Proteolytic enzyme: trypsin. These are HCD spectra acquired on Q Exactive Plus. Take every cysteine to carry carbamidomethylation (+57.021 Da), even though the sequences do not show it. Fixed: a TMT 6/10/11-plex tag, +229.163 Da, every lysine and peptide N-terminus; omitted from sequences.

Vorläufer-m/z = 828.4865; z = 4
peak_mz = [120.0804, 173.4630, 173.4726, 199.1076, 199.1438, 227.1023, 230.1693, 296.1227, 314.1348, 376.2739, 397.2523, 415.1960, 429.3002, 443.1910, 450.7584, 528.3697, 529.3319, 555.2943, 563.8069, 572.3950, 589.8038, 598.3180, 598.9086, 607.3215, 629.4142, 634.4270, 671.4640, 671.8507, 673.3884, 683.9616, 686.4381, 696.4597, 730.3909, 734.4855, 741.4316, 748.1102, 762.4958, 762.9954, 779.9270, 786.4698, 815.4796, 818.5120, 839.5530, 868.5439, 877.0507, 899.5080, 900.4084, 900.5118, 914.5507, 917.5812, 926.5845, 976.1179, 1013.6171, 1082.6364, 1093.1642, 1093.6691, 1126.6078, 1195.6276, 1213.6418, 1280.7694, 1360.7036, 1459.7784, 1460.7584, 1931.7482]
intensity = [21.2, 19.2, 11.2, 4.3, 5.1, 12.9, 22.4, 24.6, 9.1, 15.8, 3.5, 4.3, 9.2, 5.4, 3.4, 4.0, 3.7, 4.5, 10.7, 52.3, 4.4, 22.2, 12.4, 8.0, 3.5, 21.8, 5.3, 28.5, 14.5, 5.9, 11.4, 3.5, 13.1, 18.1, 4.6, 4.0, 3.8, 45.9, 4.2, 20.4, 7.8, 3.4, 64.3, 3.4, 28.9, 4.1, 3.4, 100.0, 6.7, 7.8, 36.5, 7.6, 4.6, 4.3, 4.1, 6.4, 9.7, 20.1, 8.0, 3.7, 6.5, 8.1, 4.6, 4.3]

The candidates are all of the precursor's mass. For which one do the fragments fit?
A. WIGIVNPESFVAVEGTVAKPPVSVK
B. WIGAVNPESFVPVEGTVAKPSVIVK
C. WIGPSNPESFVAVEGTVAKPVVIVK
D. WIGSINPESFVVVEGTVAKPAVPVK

D

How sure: 99%
Identified fragments:
376.2739,y1
572.3950,y3
671.4640,y4
839.5530,y6
598.9086,y7++
634.4270,y8++
683.9616,y9++
734.4855,y10++
762.9954,y11++
877.0507,y13++
926.5845,y14++
976.1179,y15++
1093.1642,y17++
529.3319,b2
673.3884,b4
786.4698,b5
900.5118,b6
1126.6078,b8
1213.6418,b9
1360.7036,b10
1459.7784,b11
818.5120,y12-H2O++
868.5439,y13-NH3++
917.5812,y14-H2O++
1195.6276,b9-H2O
199.1076,int. PE-CO
199.1438,int. VV
227.1023,int. PE
296.1227,int. PES-H2O
314.1348,int. PES
429.3002,int. AK
528.3697,int. VAK
629.4142,int. TVAK
120.0804,immonium F
230.1693,whole tag
1093.6691,y17++ 13C